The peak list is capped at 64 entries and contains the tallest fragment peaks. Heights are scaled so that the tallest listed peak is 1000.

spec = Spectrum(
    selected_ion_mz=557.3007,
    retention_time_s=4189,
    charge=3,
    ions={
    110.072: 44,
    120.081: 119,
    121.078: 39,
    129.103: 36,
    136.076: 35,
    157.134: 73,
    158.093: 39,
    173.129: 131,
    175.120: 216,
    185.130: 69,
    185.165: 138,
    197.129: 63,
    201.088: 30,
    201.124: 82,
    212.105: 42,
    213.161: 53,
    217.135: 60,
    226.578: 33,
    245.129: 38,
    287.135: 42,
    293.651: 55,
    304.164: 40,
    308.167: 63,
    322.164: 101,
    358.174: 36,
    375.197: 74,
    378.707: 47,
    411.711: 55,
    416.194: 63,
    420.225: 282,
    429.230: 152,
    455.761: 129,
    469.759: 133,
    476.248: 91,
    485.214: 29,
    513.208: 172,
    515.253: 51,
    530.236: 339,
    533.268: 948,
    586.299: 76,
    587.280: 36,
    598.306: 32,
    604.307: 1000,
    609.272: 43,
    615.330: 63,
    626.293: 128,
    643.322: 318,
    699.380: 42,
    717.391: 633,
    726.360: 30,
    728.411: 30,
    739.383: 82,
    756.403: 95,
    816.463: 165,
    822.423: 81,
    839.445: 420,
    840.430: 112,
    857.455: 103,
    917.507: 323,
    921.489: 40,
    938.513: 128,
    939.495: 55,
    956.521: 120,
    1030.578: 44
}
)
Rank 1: LSDRNGLGPHIHLSGP [unlikely]
Precursor neutral mass: 1668.880 Da
Explained peaks: 839.445 y_8-H2O; 643.322 b_6; 420.225 y_8-H2O++; 429.230 y_8++; 173.129 a_2; 626.293 b_6-NH3; 857.455 y_8; 322.164 b_6++; 756.403 b_7; 201.124 b_2; 739.383 b_7-NH3; 586.299 b_5; 293.651 b_5++; 378.707 b_7++; 110.072 imm(H); 728.411 a_7

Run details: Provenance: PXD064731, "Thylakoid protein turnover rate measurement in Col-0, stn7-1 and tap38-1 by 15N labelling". The sample was sourced from Arabidopsis thaliana. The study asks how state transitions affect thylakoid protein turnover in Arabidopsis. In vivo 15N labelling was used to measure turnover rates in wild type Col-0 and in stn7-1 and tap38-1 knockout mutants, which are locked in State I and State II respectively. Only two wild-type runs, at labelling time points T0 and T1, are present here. Recorded for this sample: strain: Col-0; genotype: wild type; treatment: 15N metabolic labelling. The protein sample was treated with trypsin for digestion. Note that the data were acquired on Orbitrap Exploris 240 with HCD fragmentation.